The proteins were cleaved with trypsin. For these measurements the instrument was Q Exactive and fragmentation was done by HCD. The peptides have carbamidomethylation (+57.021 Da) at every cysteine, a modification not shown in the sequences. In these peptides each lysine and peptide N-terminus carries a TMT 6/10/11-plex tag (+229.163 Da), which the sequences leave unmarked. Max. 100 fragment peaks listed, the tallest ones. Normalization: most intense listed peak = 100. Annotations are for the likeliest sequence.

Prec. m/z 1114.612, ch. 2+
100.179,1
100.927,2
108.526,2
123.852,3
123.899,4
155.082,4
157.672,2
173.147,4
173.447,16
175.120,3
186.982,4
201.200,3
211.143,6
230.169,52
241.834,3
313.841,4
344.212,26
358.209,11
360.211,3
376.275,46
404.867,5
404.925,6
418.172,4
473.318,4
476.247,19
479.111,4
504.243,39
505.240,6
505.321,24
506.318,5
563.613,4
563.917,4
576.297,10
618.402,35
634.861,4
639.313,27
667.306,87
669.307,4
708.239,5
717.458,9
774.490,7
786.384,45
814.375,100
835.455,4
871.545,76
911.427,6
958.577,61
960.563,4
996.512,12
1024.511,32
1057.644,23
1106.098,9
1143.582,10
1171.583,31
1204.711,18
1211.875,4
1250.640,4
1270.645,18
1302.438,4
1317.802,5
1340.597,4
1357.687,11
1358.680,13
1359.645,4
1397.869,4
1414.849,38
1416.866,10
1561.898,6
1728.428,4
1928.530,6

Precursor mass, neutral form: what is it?
Computed: 2227.209 Da. Method: (m/z − 1.00728) × 2.

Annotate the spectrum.
376.275 -> y1, 505.321 -> y2, 618.402 -> y3, 774.490 -> y5, 871.545 -> y6, 958.577 -> y7, 1057.644 -> y8, 1204.711 -> y9, 1317.802 -> y10, 1414.849 -> y11, 344.212 -> b1, 504.243 -> b2, 667.306 -> b3, 814.375 -> b4, 911.427 -> b5, 1024.511 -> b6, 1171.583 -> b7, 1270.645 -> b8, 1357.687 -> b9, 476.247 -> a2, 639.313 -> a3, 786.384 -> a4, 996.512 -> a6, 1143.582 -> a7, 1106.098 -> precursor-NH3^2, 155.082 -> internal PG, 211.143 -> internal PL, 358.209 -> internal FPL, 230.169 -> tag ion, 1358.680 -> b9 isotope

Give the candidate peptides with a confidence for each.
NCYFPLFVSPGVLEK 99%

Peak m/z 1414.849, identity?
For m/z 1414.849, the assignment is y11: the last 11 residues (PLFVSPGVLEK), charge 1+.

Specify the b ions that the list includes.
b1, b2, b3, b4, b5, b6, b7, b8 and b9.